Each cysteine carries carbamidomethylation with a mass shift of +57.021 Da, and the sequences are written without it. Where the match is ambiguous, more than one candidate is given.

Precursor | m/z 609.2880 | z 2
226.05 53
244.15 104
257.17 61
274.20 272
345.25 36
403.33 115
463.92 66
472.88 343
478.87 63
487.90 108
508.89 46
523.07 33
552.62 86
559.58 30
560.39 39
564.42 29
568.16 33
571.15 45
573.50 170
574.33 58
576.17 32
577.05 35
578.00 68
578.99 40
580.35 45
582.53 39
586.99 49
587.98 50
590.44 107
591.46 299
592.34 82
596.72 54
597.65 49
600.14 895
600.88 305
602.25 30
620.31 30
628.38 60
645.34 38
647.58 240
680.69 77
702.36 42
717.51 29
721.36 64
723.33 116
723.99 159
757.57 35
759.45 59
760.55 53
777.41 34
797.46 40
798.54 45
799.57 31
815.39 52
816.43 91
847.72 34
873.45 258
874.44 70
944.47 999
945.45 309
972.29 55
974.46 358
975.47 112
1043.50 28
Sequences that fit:
* NETGGGEGIEVR | 90%
Mods: none; Elemental formula: C48H80N16O21; Monoisotopic mass: 1216.5684 Da; Error: -5.7 ppm; Explained intensity: 58%; Precursor neutral mass: 1216.561 Da
Ions assigned:
226.05,b2-H2O
244.15,b2
257.17,y2-NH3
274.20,y2
345.25,b3
403.33,y3
487.90,y10^2
552.62,y11^2
573.50,y5
574.33,y5 13C
600.14,precursor-H2O^2
645.34,b7
759.45,y7
797.46,b9-H2O
815.39,b9
816.43,y8
873.45,y9
874.44,y9 13C
944.47,b10
945.45,b10 13C
974.46,y10
975.47,y10 13C
1043.50,b11

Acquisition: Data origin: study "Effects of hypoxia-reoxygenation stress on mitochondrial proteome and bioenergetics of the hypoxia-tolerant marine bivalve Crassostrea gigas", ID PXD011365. The sample derives from Magallana gigas. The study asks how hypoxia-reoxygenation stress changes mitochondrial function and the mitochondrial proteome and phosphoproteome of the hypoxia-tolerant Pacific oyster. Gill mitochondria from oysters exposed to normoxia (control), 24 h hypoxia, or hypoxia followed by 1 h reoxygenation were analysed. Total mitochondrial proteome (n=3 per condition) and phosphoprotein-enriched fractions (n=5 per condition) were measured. Sample details: material: gill mitochondria; extract: phosphoprotein-enriched mitochondrial proteins. The peptides come from proteins digested with trypsin. Method used for fragmentation: CID. Fragment masses are of low resolution, good to about 0.5 m/z.